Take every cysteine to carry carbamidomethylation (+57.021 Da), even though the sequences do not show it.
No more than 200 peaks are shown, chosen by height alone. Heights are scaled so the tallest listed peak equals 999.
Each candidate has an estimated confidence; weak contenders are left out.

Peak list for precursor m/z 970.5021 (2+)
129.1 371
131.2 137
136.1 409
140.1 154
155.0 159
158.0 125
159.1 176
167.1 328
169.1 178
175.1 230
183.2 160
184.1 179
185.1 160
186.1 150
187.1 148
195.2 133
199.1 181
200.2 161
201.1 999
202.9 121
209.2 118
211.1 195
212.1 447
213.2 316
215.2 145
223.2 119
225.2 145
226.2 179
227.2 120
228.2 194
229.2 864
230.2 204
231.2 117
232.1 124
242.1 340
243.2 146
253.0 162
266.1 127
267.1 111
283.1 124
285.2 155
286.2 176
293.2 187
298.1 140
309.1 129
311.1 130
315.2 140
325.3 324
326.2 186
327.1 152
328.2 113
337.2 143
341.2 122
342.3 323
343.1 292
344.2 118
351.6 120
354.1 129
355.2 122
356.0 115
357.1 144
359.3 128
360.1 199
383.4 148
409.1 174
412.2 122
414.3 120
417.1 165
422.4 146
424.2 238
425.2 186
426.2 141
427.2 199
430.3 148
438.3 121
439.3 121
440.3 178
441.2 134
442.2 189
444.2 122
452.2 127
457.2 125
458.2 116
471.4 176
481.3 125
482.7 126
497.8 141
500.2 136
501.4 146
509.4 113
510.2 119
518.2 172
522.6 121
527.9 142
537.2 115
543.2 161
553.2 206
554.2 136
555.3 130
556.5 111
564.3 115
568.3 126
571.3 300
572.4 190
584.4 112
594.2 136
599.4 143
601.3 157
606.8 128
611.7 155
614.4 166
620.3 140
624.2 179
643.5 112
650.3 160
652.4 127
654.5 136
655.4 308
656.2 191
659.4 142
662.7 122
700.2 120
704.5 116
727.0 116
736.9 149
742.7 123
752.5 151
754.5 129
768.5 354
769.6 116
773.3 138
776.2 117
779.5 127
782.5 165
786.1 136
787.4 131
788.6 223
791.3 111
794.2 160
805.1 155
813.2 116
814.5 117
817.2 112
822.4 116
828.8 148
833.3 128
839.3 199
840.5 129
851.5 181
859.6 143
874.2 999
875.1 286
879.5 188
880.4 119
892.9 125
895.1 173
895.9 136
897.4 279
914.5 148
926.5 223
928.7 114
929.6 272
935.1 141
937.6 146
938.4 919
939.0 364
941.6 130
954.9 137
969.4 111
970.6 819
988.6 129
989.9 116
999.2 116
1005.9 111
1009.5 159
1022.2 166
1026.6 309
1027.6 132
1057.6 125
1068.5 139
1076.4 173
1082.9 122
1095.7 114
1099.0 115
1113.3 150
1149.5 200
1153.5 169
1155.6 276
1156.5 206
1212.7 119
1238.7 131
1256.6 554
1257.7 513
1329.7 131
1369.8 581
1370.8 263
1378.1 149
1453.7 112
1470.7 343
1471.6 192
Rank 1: DLLQTLTEEELHTLER
Estimated confidence: high, 99%
Alternative assignments: none found
Molecular formula: C83H138N22O31
Intensity explained: 21%
Backbone bonds with an ion: 13 of 15
Organism: Homo sapiens
Stretches of unproven order: D1-L2, L14-E15
Labelled peaks:
ion	m/z
y1	175.1
a2	201.1
b2-H2O	211.1
b2	229.2
b3	342.3
y3	417.1
b4-H2O	452.2
y4	518.2
b5	571.3
y5	655.4
y6	768.5
y6 13C	769.6
y7	897.4
b8	914.5
y8	1026.6
y8 13C	1027.6
y9	1155.6
y9 13C	1156.5
y10	1256.6
y10 13C	1257.7
y11	1369.8
y11 13C	1370.8
y12	1470.7
y12 13C	1471.6

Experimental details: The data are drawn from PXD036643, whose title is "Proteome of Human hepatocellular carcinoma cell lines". The sample under study is from Homo sapiens. The sample: run type: fraction series; strain: HCCLM3; material: cultured cells; health: hepatocellular carcinoma; medium: DMEM with 10% fetal bovine serum; extract: whole-cell lysate tryptic peptides, high-pH reversed-phase fractionated; fraction: 3. Proteins were proteolysed with trypsin. Mass spectrometer Q Exactive HF, fragmentation HCD. Fragment tolerance: 0.5 m/z.